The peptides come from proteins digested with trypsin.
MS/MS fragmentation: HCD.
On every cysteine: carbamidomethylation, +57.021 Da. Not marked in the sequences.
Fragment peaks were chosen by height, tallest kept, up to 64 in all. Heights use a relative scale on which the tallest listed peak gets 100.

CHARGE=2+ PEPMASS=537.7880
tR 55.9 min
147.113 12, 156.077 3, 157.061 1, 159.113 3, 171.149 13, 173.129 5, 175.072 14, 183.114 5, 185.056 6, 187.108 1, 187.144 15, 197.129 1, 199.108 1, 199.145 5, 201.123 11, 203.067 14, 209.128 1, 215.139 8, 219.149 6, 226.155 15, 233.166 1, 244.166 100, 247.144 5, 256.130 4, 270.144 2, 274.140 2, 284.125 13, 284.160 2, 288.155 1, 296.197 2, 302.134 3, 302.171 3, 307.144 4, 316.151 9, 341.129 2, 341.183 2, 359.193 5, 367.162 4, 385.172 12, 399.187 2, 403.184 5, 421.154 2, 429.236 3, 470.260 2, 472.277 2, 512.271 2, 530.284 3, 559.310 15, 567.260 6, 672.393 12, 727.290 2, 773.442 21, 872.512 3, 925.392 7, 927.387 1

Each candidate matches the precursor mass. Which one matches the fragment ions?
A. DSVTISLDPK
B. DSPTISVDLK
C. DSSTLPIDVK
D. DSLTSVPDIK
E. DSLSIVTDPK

Answer A: DSVTISLDPK. In terms of matched b and y ions, the counts are 11 for A, 3 for B, 3 for C, 5 for D and 9 for E.

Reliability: secure
Matched peaks:
| m/z | ion |
|---|---|
| 147.113 | y1 |
| 244.166 | y2 |
| 359.193 | y3 |
| 472.277 | y4 |
| 559.310 | y5 |
| 672.393 | y6 |
| 773.442 | y7 |
| 872.512 | y8 |
| 203.067 | b2 |
| 302.134 | b3 |
| 403.184 | b4 |
| 226.155 | y2-H2O |
| 341.183 | y3-H2O |
| 185.056 | b2-H2O |
| 284.125 | b3-H2O |
| 385.172 | b4-H2O |
| 175.072 | a2 |
| 274.140 | a3 |
| 159.113 | internal SV-CO |
| 173.129 | internal VT-CO |
| 183.114 | internal VT-H2O |
| 187.108 | internal SV |
| 187.144 | internal TI-CO |
| 197.129 | internal TI-H2O |
| 201.123 | internal VT |
| 215.139 | internal TI |
| 270.144 | internal SVT-H2O |
| 284.160 | internal TIS-H2O |
| 288.155 | internal SVT |
| 302.171 | internal TIS |
| 316.151 | internal SLD |
| 429.236 | internal ISLD |